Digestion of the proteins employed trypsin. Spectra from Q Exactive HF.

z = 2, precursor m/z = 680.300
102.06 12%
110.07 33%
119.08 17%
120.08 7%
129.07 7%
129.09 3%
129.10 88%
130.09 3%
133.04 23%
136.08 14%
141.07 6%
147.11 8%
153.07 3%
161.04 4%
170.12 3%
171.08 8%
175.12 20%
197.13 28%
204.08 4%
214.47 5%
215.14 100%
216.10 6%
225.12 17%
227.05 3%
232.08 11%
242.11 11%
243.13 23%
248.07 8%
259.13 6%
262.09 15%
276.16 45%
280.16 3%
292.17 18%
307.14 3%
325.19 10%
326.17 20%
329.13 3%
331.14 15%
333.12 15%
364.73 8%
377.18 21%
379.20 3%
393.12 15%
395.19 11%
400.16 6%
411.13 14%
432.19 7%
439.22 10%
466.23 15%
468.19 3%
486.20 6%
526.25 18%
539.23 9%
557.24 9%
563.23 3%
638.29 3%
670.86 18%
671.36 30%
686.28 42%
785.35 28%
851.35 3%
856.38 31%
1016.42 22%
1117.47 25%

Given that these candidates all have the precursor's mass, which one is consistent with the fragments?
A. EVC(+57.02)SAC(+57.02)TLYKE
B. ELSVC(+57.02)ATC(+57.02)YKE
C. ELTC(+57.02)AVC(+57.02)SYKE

C
Counting the matched b and y ions gives 2 for A, 4 for B and 9 for C.

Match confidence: secure, 99%
Fragment assignments:
mz,ion
102.06,a_1
133.04,imm. C(cam)
136.08,imm. Y
204.08,C(+57.02)A-CO internal
215.14,a_2
225.12,b_2-H2O
232.08,C(+57.02)A internal
243.13,b_2
248.07,C(+57.02)S internal
259.13,y_2-NH3
262.09,TC(+57.02) internal
276.16,y_2
292.17,YK internal
326.17,b_3-H2O
331.14,C(+57.02)AV internal
333.12,TC(+57.02)A internal
379.20,SYK internal
393.12,C(+57.02)SY-H2O internal
411.13,C(+57.02)SY internal
432.19,TC(+57.02)AV internal
439.22,y_3
486.20,b_4-H2O
526.25,y_4
539.23,C(+57.02)SYK internal
557.24,b_5-H2O
686.28,y_5
785.35,y_6
856.38,y_7
1016.42,y_8
1117.47,y_9